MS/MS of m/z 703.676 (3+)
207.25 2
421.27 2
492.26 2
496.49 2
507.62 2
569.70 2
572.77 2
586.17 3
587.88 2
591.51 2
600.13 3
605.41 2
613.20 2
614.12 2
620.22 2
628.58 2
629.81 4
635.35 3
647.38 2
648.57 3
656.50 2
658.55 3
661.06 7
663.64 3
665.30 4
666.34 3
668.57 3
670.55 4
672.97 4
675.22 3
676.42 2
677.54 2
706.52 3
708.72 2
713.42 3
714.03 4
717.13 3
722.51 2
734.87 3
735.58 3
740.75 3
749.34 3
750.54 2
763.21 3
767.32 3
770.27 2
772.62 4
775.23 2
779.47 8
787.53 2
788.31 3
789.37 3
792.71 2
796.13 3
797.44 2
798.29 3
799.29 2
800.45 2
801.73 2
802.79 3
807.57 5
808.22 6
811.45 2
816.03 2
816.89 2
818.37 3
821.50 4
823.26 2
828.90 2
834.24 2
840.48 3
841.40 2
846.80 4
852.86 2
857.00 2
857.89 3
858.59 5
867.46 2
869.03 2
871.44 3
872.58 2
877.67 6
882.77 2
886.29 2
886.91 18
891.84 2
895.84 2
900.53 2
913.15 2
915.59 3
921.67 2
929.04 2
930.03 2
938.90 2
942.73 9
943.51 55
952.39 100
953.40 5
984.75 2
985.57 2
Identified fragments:
m/z 840.48: y8
m/z 841.40: y8 M+1
m/z 886.91: b16(2+)
m/z 900.53: b7
m/z 942.73: b17-H2O(2+)
m/z 952.39: b17(2+)
Possible sequences: {"(+42.01)-MESLQRLLQGARMGTGMMG": "fairly high, 95%"}
Formula: C85H149N27O27S4 | Calculated mass: 2107.9999 Da | Backbone bonds with an ion: 4 of 18 | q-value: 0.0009 | Protein match: 26S proteasome regulatory subunit rpn11 (rpn11, P41878) | Location: 1-19

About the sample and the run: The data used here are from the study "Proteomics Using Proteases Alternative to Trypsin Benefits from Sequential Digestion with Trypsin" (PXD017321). The sample was taken from Schizosaccharomyces pombe OY26. Recorded for this sample: strain: oy26; material: whole cell lysate; extract: in-gel digest with AspN. The peptides come from proteins digested with Asp-N. Instrument and fragmentation method: LTQ Orbitrap Elite, CID. Low-resolution MS/MS; allow 0.5 m/z on fragment masses.